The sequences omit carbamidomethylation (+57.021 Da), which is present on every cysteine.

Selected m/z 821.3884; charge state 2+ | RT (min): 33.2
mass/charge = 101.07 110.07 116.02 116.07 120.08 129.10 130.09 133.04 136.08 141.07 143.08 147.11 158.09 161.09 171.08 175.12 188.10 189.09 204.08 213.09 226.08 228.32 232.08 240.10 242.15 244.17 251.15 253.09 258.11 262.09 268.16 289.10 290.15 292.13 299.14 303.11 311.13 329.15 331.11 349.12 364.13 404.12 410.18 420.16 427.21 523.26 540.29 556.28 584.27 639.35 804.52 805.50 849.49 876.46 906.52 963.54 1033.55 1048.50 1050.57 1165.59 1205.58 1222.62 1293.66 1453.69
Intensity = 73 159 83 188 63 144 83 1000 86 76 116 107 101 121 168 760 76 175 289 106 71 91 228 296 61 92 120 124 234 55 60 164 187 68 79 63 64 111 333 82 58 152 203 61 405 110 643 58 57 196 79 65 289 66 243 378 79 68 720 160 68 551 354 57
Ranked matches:
1. STCAGDSGGPLVLHDR (very strong, 99%)
Modifications: only the fixed ones; Elemental formula: C66H108N22O25S; Error: +2.8 ppm; Matched intensity: 76%; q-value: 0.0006
Labelled peaks:
110.07,imm(H)
133.04,imm(C(cam))
158.09,y1-17
161.09,a2
171.08,b2-18
175.12,y1
189.09,b2
204.08,int(CA-28)
232.08,int(CA)
251.15,int(LH)
253.09,int(HD)
262.09,int(TC)
268.16,int(GPL)
289.10,int(CAG)
290.15,y2
299.14,int(SGGP)
331.11,b3-18
349.12,b3
404.12,int(CAGD)
410.18,y3-17
420.16,b4
427.21,y3
523.26,y4-17
540.29,y4
639.35,y5
849.49,y7
906.52,y8
963.54,y9
1033.55,y10-17
1050.57,y10
1165.59,y11
1205.58,y12-17
1222.62,y12
1293.66,y13
1453.69,y14

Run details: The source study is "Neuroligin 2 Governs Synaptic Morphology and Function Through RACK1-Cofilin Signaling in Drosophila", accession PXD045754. The sample originates from Drosophila melanogaster. Sample conditions: extract: affinity pull-down. Protein digestion was performed with trypsin. Instrument: Q Exactive; fragmentation: HCD.